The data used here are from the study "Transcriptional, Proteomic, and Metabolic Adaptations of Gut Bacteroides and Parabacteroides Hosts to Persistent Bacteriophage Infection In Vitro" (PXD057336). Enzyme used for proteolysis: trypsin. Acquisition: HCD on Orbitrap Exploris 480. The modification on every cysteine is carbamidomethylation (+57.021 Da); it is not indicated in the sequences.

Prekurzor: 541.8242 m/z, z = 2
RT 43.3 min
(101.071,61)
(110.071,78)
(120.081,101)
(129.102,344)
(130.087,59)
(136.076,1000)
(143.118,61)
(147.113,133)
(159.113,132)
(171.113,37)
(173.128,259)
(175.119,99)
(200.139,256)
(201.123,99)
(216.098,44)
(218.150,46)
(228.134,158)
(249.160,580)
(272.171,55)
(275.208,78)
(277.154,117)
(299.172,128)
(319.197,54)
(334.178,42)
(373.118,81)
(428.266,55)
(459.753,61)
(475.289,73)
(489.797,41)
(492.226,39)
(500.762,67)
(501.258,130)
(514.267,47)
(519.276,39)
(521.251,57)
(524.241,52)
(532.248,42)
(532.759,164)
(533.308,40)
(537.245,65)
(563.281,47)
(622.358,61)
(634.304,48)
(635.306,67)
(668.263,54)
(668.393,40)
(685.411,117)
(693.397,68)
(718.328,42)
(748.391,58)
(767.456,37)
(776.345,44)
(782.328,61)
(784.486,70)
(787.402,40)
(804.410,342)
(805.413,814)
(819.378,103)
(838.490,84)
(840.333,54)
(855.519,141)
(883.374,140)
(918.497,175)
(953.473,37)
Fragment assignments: 175.119 y1+ +R, 272.171 y2+ +P, 685.411 y6+, 784.486 y7+ +V, 855.519 y8+ +A, 228.134 b2+ +NI, 299.172 b3+ +A, 767.456 y7-NH3+, 838.490 y8-NH3+, 200.139 a2+, 533.308 parent-NH3++
Peptide call: NIAVSVARPR - 99%
Mods: none | Elemental formula: C46H83N17O13 | Calculated monoisotopic mass: 1081.6356 Da | Mass error: -1.6 ppm | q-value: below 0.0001 | Precursor neutral mass: 1081.634 Da | Residues the ladder does not order: N1-I2, S5-R8
Probable co-eluting peptide: YLGLDDEKK (2+, m/z 540.78): 147.113 y1+, 275.208 y2+, 277.154 b2+, 334.178 b3+, 519.276 y4+, 634.304 y5+, 804.410 y7+